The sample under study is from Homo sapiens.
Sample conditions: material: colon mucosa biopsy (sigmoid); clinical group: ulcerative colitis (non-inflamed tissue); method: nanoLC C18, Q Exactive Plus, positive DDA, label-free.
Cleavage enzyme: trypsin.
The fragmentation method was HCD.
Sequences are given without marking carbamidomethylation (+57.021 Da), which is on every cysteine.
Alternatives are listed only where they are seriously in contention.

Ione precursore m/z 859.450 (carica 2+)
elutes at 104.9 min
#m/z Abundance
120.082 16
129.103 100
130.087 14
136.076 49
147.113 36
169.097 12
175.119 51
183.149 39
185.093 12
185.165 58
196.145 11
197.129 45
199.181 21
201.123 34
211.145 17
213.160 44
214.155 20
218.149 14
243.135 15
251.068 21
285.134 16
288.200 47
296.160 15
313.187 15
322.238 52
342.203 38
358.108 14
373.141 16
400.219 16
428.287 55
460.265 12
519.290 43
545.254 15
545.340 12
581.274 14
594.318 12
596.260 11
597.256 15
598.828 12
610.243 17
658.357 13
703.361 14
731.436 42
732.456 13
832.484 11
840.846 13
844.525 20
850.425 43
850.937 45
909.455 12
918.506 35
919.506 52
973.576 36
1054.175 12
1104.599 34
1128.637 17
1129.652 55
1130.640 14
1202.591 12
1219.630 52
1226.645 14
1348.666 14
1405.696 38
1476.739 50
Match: QLAGEDMEISVKELR (prob. 90%)
PTMs: none; Chemical formula: C72H124N20O26S; Bonds covered: 11 of 14; Source protein: Calpain-1 catalytic subunit (CAPN1, P07384)
Assigned peaks: internal-ISVK at 428.287, y10 at 1219.630, y1 at 175.119, y13 at 1476.739, y2 at 288.200, p-NH3++ at 850.937, p-H2O++ at 850.425, y6 at 731.436, y12 at 1405.696, y8 at 973.576, y9 at 1104.599, y7 at 844.525, a2 at 214.155, y3-NH3 at 400.219, b6-NH3 at 597.256, b3 at 313.187, b3-NH3 at 296.160, y11 at 1348.666, y12++ at 703.361, y4 at 545.340, y10-NH3 at 1202.591, b6-H2O at 596.260